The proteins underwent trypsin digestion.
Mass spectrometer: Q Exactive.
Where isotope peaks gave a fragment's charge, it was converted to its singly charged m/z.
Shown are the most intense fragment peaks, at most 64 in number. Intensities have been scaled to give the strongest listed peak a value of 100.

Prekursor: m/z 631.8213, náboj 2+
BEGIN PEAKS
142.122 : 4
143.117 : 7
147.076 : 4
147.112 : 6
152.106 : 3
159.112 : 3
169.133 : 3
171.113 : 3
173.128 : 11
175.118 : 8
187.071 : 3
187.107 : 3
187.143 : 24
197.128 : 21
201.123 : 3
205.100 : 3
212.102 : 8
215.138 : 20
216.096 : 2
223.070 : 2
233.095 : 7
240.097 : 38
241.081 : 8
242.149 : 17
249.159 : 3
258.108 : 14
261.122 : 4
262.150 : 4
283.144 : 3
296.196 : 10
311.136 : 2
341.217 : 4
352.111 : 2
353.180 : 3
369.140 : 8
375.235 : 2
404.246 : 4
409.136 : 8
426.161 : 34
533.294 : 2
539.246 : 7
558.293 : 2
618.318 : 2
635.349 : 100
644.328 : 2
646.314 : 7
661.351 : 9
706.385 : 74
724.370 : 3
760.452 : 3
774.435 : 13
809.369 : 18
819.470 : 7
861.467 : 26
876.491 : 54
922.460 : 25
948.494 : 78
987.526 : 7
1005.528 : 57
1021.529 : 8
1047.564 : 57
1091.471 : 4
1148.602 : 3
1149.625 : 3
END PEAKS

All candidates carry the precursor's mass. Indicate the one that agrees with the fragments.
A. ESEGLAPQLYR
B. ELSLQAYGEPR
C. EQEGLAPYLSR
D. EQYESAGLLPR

C fits best.

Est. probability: 0.99
Marked peaks:
ion	m/z
internal GL-CO	143.117
internal GL	171.113
internal LS-CO	173.128
y1	175.118
internal EG	187.071
internal LS	201.123
b2-H2O	240.097
b2-NH3	241.081
internal GLA	242.149
b2	258.108
internal PY	261.122
y2	262.150
b3-H2O	369.140
y3	375.235
b4-H2O	426.161
b5-H2O	539.246
y10-H2O^2	558.293
y5-NH3	618.318
y5	635.349
y6	706.385
y7	819.470
y8	876.491
y9-H2O	987.526
y9	1005.528